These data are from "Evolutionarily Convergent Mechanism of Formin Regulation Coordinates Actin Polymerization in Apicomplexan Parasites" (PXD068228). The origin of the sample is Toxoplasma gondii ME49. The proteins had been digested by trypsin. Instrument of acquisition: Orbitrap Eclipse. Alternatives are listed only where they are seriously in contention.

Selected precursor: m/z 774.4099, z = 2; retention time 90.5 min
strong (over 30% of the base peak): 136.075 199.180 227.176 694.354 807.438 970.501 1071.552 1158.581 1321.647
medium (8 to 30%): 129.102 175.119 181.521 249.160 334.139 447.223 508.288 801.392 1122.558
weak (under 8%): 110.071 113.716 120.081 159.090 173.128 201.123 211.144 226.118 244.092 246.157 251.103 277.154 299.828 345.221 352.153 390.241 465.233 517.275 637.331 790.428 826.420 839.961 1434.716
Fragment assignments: 175.119 = y1+ +R; 508.288 = y4+ +FSV; 637.331 = y5+ +E; 694.354 = y6+ +G; 807.438 = y7+ +L; 970.501 = y8+ +Y; 1071.552 = y9+ +T; 1158.581 = y10+ +S; 1321.647 = y11+ +Y; 227.176 = b2+ +LL; 390.241 = b3+ +Y; 199.180 = a2+; 249.160 = internal LY-CO; 251.103 = internal YS; 277.154 = internal LY; 334.139 = internal GEF; 352.153 = internal YST; 447.223 = internal LGEF; 465.233 = internal LYST; 120.081 = F immonium; 136.075 = Y immonium
Interpretation: LLYSTYLGEFSVR
Chance of being right: 0.99
PTMs: none | Formula: C73H110N16O21 | Theoretical neutral mass: 1546.8031 Da | Matched intensity: 83% | Source protein: Multi-pass transmembrane protein (TGME49_267620, A0A125YH16) | Residues: 276-288 | Neutral mass: 1546.805 Da | Stretches of unproven order: F10-V12